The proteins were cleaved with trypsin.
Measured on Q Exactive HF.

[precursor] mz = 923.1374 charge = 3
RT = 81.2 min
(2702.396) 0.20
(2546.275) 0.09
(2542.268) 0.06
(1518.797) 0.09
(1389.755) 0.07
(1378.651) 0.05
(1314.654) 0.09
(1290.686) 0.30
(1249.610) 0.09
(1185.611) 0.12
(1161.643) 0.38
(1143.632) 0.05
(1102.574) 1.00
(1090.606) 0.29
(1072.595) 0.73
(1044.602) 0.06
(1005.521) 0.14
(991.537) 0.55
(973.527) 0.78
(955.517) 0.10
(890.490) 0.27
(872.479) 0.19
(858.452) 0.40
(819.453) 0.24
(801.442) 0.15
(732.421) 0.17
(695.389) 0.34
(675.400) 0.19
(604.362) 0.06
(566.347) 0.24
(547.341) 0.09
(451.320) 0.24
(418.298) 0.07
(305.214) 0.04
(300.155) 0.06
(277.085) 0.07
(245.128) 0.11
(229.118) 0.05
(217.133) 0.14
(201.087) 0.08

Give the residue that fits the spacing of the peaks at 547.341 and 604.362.
The two peaks differ by 57.021; this matches glycine (G), residue mass 57.021.

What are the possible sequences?
[TMTpro]-LEGAGSATVAEVEM[Oxidation]PFYEDK[TMTpro] 99%

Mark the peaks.
1102.57: y6
973.53: b8-H2O
1072.60: b9-H2O
991.54: b8
858.45: y4
1161.64: b10
695.39: y3
1290.69: b11
1090.61: b9
890.49: b7
566.35: y2
819.45: b6
451.32: y1
675.40: b4
872.48: b7-H2O
732.42: b5
801.44: b6-H2O
217.13: int(PF-CO)
1005.52: y5
1185.61: y7-CH4SO
245.13: int(PF)
547.34: b2
1518.80: b13
1314.65: y8-CH4SO
1249.61: y7
201.09: int(AE)
418.30: b1
1389.76: b12
277.09: int(EM[Oxidation])
300.16: int(VAE)
604.36: b3
1378.65: y8
1143.63: b10-H2O
229.12: int(EV)
305.21: tag ion

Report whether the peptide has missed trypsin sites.
There are none.

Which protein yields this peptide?
Microtubule-associated protein 2 (Map2, P15146), residues 547 to 566.

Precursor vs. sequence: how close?
Calc. m/z 923.1379, error -0.6 ppm.